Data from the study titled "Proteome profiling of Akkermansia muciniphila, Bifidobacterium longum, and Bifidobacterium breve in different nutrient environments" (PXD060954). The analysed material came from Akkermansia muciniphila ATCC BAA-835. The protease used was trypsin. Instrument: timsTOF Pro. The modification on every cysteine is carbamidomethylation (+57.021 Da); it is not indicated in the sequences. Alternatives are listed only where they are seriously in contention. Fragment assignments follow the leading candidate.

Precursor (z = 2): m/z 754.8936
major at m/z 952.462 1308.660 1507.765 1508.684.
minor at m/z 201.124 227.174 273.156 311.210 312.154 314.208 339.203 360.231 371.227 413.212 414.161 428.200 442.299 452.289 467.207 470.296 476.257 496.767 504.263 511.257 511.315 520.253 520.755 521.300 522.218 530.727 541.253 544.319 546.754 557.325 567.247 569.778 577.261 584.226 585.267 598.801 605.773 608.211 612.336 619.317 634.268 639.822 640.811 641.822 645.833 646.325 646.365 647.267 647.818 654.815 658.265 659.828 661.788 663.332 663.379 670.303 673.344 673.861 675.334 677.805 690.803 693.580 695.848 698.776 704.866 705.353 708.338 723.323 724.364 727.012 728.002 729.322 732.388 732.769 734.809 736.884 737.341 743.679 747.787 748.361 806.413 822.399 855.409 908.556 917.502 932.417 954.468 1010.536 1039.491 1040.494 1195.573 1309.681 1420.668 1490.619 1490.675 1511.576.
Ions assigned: none
Candidate sequences: unknown